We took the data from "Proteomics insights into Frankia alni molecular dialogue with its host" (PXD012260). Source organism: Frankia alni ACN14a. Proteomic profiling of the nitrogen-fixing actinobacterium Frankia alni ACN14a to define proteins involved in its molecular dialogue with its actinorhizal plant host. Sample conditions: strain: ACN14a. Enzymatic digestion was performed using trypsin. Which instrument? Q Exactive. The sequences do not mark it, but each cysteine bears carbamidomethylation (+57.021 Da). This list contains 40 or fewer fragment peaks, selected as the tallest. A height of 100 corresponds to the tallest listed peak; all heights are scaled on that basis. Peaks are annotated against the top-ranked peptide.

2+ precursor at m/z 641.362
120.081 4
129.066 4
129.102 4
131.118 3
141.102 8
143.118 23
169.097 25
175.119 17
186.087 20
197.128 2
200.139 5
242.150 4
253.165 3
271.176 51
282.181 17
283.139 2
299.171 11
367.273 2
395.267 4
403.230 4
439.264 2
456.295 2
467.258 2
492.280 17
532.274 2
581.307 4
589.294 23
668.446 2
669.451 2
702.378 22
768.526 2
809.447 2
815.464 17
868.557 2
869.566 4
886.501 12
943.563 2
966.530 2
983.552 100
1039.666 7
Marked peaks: 129.07 b(2); 141.10 internal PA-CO; 169.10 internal PA; 175.12 y(1); 186.09 b(3); 271.18 a(4); 282.18 internal IPA; 299.17 b(4); 395.27 internal IPAI; 403.23 y(3); 439.26 a(6); 467.26 b(6); 492.28 y(9)++; 532.27 y(4); 589.29 y(5); 702.38 y(6); 815.46 y(7); 886.50 y(8); 966.53 y(9)-NH3; 983.55 y(9)
Possible peptides: {"AGGIPAILGELDR": 0.99}
Mods: none
Molecular formula: C56H96N16O18
Matched intensity: 82%
Cleavages seen: 10 of 12
Source protein: Dihydroxy-acid dehydratase (ilvD, Q0RAS3)
Taxon: Frankia alni
Order not shown by the fragments: A1-G2, L11-D12